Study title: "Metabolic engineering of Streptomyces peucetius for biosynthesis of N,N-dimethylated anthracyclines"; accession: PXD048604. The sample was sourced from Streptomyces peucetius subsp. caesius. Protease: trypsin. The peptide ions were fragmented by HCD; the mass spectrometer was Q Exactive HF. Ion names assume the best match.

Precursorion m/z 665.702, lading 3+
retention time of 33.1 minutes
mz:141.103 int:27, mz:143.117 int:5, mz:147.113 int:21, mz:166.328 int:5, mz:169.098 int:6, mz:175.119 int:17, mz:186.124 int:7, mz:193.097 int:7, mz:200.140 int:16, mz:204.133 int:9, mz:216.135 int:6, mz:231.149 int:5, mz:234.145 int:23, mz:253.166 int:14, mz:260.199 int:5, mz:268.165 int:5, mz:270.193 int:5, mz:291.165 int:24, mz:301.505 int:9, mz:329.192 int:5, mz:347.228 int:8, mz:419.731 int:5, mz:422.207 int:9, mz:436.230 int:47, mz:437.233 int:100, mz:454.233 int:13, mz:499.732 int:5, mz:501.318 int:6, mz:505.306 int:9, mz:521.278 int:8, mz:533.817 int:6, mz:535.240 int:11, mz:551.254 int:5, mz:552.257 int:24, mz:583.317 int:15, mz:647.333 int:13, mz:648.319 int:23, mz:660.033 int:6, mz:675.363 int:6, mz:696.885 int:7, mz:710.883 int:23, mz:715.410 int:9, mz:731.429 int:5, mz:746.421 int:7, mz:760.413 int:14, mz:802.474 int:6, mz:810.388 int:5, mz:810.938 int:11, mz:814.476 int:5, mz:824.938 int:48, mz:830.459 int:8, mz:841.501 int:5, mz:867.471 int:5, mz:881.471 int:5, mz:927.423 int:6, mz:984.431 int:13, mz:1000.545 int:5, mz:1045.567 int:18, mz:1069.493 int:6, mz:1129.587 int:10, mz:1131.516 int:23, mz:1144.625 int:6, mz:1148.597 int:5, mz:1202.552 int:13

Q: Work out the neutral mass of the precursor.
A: Subtract 1.00728 from the m/z and multiply the result by 3: 1994.084 Da.

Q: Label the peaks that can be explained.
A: 147.113 y1, 175.119 b3-H2O^2, 216.135 y2-H2O, 234.145 y2, 253.166 b2-NH3, 270.193 b2, 347.228 y3, 419.731 b7^2, 521.278 y10-NH3^2, 583.317 b10^2, 660.033 p-NH3^3, 675.363 b12^2, 710.883 b13^2, 715.410 y7-H2O, 760.413 b14^2, 824.938 b15^2, 830.459 y8, 881.471 b16^2, 1148.597 b10-NH3

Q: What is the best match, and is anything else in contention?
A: LRPGREEVVEPSAVELSK (prob. 0.99)
Further peaks fit a co-eluting peptide: KAFGGAYDVMGSK/2 at m/z 665.83, with 200.140 b2, 291.165 y3, 422.207 y4, 927.423 y9, 1131.516 y11, 1202.552 y12